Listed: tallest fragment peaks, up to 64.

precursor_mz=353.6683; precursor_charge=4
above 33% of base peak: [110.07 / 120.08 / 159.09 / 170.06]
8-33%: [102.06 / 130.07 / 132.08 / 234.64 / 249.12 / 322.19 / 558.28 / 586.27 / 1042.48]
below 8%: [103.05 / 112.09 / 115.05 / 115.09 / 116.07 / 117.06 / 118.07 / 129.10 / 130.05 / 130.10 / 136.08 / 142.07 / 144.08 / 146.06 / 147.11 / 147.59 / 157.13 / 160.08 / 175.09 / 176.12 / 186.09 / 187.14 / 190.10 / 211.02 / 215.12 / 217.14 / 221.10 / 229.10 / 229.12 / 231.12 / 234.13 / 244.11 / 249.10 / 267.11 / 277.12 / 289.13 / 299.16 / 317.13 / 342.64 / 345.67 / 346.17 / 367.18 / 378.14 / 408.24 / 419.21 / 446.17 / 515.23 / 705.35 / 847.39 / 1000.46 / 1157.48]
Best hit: HRYEFNNEFR, 0.95
Formula: C63H86N20O18
Calculated monoisotopic mass: 1410.6429 Da
Cleavages seen: 6 of 9
Protein match: CTP synthase (pyrG, P13242)
Annotated peaks:
- imm. F, 120.08
- imm. H, 110.07
- b4+, 586.27
- a4+, 558.28
- imm. E, 102.06
- y2+, 322.19
- imm. Y, 136.08
- b6+, 847.39
- b5++, 367.18
- imm. R-NH3, 112.09
- b2++, 147.59
- b3++, 229.12

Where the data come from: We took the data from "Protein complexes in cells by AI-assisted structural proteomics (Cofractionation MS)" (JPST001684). Sample: Bacillus subtilis subsp. subtilis str. 168. Sample conditions: strain: 168. Proteins were subjected to digestion with trypsin. The mass spectrometer was Q Exactive.